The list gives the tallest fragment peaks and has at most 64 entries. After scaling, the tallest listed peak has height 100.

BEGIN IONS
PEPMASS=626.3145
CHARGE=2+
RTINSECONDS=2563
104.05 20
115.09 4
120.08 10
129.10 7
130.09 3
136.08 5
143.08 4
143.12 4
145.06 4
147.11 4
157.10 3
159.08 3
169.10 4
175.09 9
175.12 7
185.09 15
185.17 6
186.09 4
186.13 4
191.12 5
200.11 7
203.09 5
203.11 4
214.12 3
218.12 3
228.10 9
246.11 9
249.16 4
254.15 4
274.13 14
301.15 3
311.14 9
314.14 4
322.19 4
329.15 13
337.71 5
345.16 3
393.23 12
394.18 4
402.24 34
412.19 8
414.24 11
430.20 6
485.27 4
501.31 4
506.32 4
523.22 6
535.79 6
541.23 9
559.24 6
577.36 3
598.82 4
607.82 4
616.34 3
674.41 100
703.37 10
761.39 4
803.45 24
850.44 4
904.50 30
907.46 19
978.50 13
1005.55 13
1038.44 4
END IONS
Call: AAMAGFSDVPGTK
Confidence in the match: confident
Next best: none in contention
Matched intensity: 28% | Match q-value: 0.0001 | Organism: Carnobacterium maltaromaticum | Residues whose order the peaks leave open: P10-T12
Assigned peaks: [(402.24, "y4"), (104.05, "imm(M)"), (907.46, "y9"), (274.13, "b3"), (978.50, "y10"), (120.08, "imm(F)"), (703.37, "y7"), (129.10, "y1-H2O"), (850.44, "y8"), (501.31, "y5"), (147.11, "y1"), (143.08, "b2"), (254.15, "VPG internal"), (115.09, "a2"), (130.09, "y1-NH3"), (345.16, "b4"), (616.34, "y6")]
Probably co-isolated: SGTTTEPAIAFR (2+), giving b2 145.06, b3 246.11, y2 322.19, y3 393.23, y4 506.32, y6 674.41, y7 803.45, y8 904.50, y9 1005.55

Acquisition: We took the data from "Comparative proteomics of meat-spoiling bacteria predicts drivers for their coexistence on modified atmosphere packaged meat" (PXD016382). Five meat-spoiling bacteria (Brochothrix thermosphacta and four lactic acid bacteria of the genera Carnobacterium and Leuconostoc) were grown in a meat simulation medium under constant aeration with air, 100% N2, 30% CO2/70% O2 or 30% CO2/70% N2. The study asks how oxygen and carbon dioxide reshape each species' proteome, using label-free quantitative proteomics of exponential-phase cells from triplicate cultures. Experimental condition: material: bacterial cells; medium: meat simulation medium; time: exponential growth phase. The digesting enzyme was trypsin. The instrument in this experiment was Q Exactive HF-X; ions were fragmented by HCD.